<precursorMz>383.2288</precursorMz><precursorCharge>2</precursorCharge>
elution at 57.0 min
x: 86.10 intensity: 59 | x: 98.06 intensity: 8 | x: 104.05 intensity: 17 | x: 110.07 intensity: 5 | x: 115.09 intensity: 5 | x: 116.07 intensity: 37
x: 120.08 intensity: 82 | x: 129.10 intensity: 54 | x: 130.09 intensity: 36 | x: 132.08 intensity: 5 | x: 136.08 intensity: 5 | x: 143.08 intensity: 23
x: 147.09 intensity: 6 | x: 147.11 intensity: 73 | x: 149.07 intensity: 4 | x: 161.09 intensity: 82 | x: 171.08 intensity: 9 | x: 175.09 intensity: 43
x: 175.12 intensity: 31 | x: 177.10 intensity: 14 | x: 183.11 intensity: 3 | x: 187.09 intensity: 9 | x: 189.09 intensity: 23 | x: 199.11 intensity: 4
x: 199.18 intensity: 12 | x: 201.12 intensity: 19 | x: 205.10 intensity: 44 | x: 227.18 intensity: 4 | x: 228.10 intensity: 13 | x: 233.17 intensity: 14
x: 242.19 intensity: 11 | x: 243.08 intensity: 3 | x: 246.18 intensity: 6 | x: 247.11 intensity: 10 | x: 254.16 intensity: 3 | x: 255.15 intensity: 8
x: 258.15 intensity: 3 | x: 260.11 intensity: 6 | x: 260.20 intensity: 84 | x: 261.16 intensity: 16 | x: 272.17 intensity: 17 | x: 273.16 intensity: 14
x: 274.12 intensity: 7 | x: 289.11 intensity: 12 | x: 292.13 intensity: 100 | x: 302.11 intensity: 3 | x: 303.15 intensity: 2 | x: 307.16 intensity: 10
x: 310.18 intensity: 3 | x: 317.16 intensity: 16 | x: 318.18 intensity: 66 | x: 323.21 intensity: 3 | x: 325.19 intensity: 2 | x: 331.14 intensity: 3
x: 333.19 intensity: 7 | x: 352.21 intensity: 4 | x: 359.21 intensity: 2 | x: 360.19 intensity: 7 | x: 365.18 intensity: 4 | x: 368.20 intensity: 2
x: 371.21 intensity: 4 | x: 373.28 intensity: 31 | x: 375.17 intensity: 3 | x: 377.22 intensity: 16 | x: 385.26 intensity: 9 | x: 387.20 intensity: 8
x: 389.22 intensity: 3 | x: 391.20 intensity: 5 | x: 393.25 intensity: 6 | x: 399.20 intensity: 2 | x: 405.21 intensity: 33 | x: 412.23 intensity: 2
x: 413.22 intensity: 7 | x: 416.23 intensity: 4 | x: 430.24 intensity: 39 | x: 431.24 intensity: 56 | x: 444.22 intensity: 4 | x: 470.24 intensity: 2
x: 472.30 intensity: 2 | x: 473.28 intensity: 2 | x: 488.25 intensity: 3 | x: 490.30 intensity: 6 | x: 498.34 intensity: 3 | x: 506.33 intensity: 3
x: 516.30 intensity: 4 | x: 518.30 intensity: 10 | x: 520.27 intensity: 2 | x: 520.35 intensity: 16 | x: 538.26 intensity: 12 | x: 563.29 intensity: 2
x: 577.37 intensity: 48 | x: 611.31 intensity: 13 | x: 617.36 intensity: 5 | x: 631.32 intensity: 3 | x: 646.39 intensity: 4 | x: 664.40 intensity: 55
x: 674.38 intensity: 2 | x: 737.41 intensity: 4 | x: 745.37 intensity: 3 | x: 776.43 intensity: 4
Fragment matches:
internal SGF: 292.13
y2: 260.20
a2: 161.09
imm(F): 120.08
y1: 147.11
internal GFL: 318.18
imm(L/I): 86.10
y6: 664.40
y1-H2O: 129.10
y5: 577.37
y1-NH3: 130.09
internal SGFL: 405.21
y3: 373.28
b2: 189.09
y4: 520.35
b3-H2O: 228.10
y2-H2O: 242.19
b2-H2O: 171.08
internal SGF-H2O: 274.12
y6-H2O: 646.39
b4-H2O: 375.17
b5-H2O: 488.25
ID: TSGFLLK (99%)
Mods: none; Error: -0.3 ppm; Share of listed intensity explained: 55%; Backbone bonds with an ion: 6 of 6; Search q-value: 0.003; Order not fixed by the main ion series: none

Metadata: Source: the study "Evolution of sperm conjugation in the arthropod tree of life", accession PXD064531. The sample: organism: Cuerna striata; material: spermatostyles (pooled from several males); extract: SDS-PAGE gel slice, in-gel tryptic digest; fraction: gel slice 3. The peptides result from digestion with trypsin. What were the spectra measured on? Orbitrap Fusion Lumos.